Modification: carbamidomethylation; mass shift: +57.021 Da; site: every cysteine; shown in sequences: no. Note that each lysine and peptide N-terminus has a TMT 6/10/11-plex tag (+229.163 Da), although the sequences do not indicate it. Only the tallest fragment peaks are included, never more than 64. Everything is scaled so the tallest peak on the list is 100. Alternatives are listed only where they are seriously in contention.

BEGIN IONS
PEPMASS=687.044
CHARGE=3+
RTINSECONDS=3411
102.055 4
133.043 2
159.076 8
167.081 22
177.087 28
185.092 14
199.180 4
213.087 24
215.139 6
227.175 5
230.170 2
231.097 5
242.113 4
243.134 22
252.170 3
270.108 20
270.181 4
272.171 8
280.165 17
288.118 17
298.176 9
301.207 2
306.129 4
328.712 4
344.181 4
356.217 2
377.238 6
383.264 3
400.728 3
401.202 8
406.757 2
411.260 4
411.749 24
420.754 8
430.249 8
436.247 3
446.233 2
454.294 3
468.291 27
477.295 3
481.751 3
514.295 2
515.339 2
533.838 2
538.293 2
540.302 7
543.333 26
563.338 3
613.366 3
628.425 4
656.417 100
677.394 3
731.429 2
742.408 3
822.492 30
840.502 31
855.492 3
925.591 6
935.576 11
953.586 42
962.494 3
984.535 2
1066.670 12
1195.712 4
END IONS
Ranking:
* FVSPACALEIEVLEPR: 90%
Modifications: only the fixed ones
Formula: C90[13C]4H152N21[15N]O27S
Explained intensity: 8%
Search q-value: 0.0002
Source protein: N-acetyltransferase domain-containing protein (DQK91_20450, A0A6P1ZAD9)
Location: 153-168
Taxon: Oceanidesulfovibrio marinus
Order not fixed by the main ion series: V2-S3, P4-A5, C6-A7, L13-E14, P15-R16
Fragment assignments: {"E immonium": 102.055, "C(cam) immonium": 133.043, "cleaved tag": 230.170, "y2": 272.171, "b1": 377.238, "y4": 514.295, "y9-18^2": 540.302, "b3": 563.338, "y5": 613.366, "b5": 731.429, "y6": 742.408, "y7": 855.492, "b7": 962.494, "y8": 984.535}
Probably mixed in: AELLPSLLETG, 2+, precursor 686.40. Ions: y2 177.087, y3 306.129, b2 430.249, b3 543.333, b4 656.417, b6 840.502, b7 953.586, b8 1066.670, b9 1195.712

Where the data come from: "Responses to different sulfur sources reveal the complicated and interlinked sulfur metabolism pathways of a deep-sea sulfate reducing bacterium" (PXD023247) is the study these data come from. The sample material stems from Oceanidesulfovibrio marinus. The sample: run type: fraction series; strain: CS1; material: cells. Enzyme used for proteolysis: trypsin. Acquisition details: instrument Q Exactive Plus, fragmentation HCD.